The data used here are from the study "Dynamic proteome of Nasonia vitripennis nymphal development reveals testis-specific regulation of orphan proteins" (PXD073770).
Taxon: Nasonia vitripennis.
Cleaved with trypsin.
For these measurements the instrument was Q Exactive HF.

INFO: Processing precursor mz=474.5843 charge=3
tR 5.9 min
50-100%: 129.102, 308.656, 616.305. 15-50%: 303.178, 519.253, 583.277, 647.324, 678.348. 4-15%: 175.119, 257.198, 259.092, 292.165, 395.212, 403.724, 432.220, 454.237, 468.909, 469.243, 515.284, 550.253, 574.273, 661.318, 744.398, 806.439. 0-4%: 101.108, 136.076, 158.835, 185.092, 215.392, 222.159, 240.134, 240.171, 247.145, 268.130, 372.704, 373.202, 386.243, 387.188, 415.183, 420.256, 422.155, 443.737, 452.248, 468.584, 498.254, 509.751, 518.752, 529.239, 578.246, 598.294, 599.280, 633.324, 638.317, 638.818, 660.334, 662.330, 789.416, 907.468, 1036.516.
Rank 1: KKEEYKPSEQR (prob. 99%)
Theoretical neutral mass: 1420.7310 Da
Bonds covered: 10 of 10
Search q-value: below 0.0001
Protein match: Large ribosomal subunit protein eL6 (A0A7M7QWL5)
Residues: 218-228
Taxon: Nasonia vitripennis
Precursor neutral mass: 1420.731 Da
Stretches of unproven order: none
What each peak is:
y1: 175.12
y2: 303.18
y3: 432.22
y4: 519.25
y5: 616.31
y5 2+: 308.66
y6: 744.40
y6 2+: 372.70
y7: 907.47
y7 2+: 454.24
y8: 1036.52
y8 2+: 518.75
y9 2+: 583.28
y10 2+: 647.32
b2: 257.20
b2 2+: 129.10
b3: 386.24
b4: 515.28
b5: 678.35
b6: 806.44
b6 2+: 403.72
b7 2+: 452.25
y5-H2O: 598.29
y5-NH3: 599.28
y8-H2O 2+: 509.75
y9-H2O 2+: 574.27
y10-H2O 2+: 638.32
y10-NH3 2+: 638.82
b2-NH3: 240.17
b4-NH3: 498.25
b5-H2O: 660.33
b5-NH3: 661.32
b6-NH3: 789.42
b6-NH3 2+: 395.21
b7-NH3 2+: 443.74
a1: 101.11
prec-H2O 3+: 468.58
prec-NH3 3+: 468.91
PS internal: 185.09
EE internal: 259.09
YK internal: 292.17
KEE internal: 387.19
EEY internal: 422.16
KEEY internal: 550.25
immonium Y: 136.08
prec-NH3 3+ isotope: 469.24